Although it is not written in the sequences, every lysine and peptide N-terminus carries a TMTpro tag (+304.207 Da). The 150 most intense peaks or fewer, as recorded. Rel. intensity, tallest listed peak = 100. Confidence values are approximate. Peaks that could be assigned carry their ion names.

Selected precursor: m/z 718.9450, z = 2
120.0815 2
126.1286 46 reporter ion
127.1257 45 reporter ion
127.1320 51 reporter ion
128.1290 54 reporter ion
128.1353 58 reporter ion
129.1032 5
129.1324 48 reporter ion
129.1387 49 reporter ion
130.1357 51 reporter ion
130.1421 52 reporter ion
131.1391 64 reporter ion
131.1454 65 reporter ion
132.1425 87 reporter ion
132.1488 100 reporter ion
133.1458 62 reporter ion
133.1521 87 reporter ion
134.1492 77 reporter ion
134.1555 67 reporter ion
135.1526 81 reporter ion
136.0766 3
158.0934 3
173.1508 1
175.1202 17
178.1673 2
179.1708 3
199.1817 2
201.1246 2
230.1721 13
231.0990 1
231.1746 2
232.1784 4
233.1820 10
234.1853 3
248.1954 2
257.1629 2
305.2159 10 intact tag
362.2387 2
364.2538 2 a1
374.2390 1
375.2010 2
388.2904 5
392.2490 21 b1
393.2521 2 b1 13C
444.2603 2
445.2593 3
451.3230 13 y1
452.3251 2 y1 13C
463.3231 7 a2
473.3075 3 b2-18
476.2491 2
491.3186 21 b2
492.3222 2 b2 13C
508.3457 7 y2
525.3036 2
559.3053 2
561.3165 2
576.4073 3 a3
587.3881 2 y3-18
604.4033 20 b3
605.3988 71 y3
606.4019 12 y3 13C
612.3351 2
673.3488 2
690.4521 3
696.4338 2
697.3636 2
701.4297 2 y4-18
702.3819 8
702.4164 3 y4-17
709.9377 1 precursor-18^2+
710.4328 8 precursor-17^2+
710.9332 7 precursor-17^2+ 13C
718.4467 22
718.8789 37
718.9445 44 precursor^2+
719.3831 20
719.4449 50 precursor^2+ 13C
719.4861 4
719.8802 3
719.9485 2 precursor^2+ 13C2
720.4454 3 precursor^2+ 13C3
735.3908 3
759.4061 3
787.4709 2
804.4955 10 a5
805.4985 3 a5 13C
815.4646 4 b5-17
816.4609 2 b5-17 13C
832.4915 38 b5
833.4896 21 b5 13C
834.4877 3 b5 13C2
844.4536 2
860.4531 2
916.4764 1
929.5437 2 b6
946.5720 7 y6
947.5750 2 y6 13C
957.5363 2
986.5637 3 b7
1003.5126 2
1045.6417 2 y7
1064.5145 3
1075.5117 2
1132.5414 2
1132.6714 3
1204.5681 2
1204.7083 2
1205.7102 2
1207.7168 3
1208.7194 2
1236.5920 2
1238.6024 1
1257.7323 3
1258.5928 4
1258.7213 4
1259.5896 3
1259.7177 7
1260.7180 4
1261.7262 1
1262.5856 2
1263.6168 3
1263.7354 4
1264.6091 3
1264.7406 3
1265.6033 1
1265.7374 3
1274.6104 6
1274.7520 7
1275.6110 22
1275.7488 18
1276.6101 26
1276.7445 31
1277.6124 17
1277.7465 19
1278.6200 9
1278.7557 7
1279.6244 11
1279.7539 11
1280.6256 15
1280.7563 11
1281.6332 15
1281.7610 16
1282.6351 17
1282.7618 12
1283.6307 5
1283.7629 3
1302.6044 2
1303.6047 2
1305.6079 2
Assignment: SVLNNPGK - 99%
Modifications: only the fixed ones
Error: +7.7 ppm
Bonds covered: 6 of 7
From protein: Voltage-dependent L-type calcium channel subunit beta-3 (Cacnb3, P54285)
Location: 227-234
Organism: Mus musculus
Residues the ladder does not order: none
Apparently also in the isolation window: GYSFTTTAER, charge 2, m/z 718.88; its peaks: y1 175.12, y3 375.20, y4 476.25, b2 525.30, b3 612.34, b4 759.41, b5 860.45, y9 1075.51

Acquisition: The sample analysed here came from Mus musculus. Sample details: run type: fraction series; material: hippocampus; fraction: 8. The proteins had been digested by trypsin. The spectra come from Orbitrap Exploris 480, and fragmentation was by HCD.